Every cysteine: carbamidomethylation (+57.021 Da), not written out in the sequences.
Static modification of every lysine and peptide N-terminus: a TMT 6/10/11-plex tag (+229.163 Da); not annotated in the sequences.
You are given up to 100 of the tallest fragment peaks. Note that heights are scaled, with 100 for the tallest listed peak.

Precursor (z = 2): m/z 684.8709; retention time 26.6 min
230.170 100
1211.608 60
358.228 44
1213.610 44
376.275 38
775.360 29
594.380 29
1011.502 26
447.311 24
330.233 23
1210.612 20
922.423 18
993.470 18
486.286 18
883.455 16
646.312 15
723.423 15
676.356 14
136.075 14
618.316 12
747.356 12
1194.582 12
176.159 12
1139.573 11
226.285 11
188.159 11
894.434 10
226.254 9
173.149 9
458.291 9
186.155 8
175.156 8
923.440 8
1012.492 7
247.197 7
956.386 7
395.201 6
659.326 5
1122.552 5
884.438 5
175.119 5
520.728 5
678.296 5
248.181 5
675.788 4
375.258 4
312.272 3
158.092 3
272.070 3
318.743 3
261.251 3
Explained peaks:
ion	m/z
whole tag	230.170
a1	330.233
b1	358.228
y1	376.275
y2	447.311
a2	458.291
b2	486.286
y3	594.380
a3	618.316
b3	646.312
prec-NH3++	676.356
y4	723.423
b4	775.360
y5	883.455
a5	894.434
b5	922.423
b6	993.470
y6	1011.502
Suggested sequence: QQCEFAK
Chance of being right: 99%
Mods: only the fixed ones
Monoisotopic mass: 1367.7273 Da
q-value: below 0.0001
From protein: Adaptin ear-binding coat-associated protein 2 (NECAP2, Q9NVZ3)
Observed mass: 1367.727 Da
Residues whose order the peaks leave open: none

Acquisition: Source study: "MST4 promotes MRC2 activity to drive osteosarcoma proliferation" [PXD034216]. Biological source: Homo sapiens. Experimental condition: strain: SaOS-2; material: osteosarcoma cells; tmt mix: MST4 overexpression and empty vector control, three replicates each. Digestion protease: trypsin. The spectra come from Orbitrap Fusion, and fragmentation was by HCD.